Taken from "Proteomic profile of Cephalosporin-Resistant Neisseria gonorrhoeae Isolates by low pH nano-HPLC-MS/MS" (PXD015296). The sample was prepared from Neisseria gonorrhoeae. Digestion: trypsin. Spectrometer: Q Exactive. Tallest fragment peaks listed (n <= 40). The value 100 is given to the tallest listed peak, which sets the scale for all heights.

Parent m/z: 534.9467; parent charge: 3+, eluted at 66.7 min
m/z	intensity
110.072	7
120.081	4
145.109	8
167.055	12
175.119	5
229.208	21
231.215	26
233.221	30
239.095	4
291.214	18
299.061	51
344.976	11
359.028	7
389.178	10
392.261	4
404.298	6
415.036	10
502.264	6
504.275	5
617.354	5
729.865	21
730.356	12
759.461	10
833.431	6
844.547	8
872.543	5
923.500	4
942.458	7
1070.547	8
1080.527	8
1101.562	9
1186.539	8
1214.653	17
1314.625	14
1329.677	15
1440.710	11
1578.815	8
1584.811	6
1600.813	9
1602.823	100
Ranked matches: {"(itraq4)-EDLLQSVEMTK(itraq4) + a sodium ion in place of a proton (+21.982 Da) (site open)": "very likely, 90%"}
From protein: Biotin carboxylase (accC, A0AAX2TQ28)
Protein positions: 176-186
Assignments: 145.109 (cleaved tag) | 291.214 (y1) | 389.178 (b2) | 392.261 (y2) | 502.264 (b3) | 1080.527 (b8) | 1101.562 (y8) | 1214.653 (y9) | 1329.677 (y10) | 1602.823 (precursor)